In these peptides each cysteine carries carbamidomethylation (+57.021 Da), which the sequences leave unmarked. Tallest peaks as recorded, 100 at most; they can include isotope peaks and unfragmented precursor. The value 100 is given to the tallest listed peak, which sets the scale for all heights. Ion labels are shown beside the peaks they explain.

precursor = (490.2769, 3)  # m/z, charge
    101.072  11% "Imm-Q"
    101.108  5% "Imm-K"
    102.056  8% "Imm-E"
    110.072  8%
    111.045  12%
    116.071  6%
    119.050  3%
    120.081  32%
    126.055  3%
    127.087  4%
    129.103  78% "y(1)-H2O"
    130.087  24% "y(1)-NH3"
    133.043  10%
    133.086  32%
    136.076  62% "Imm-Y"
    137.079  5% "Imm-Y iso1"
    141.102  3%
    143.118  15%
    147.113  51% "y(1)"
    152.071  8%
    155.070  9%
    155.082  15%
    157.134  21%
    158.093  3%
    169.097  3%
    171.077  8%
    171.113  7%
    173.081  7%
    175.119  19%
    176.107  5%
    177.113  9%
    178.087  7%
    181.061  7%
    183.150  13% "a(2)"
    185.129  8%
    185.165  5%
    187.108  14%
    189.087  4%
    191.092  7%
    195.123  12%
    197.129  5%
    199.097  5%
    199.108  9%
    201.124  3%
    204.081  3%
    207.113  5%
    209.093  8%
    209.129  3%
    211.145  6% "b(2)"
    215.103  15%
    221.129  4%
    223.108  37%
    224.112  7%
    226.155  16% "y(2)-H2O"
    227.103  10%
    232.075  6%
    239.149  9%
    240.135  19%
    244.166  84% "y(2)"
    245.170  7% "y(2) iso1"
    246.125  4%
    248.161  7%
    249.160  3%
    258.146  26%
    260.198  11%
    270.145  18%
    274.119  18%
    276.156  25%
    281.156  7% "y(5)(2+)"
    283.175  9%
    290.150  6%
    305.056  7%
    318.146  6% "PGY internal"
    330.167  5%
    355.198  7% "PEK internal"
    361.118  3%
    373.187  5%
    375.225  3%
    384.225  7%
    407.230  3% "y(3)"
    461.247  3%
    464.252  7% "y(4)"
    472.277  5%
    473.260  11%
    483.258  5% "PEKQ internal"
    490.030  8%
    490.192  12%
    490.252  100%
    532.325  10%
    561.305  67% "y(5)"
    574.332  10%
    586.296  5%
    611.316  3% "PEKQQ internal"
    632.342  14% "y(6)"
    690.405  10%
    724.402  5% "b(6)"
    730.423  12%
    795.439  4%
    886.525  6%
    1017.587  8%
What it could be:
1) LPEKQQLAPGYPK: 99%
Mods: none | Monoisotopic mass: 1467.8086 Da | Mass error: +0.2 ppm | Cleavages seen: 8 of 12 | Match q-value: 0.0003 | From protein: Treacle protein (Tcof1, O08784) | Residues: 973-985 | Organism: Mus musculus | Measured neutral mass: 1467.809 Da | Residues the ladder does not order: L1-P2, E3-Q6

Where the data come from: The origin of the sample is Mus musculus. Digestion: trypsin. Instrument of acquisition: Q Exactive HF. Where isotope peaks gave a fragment's charge, it was converted to its singly charged m/z.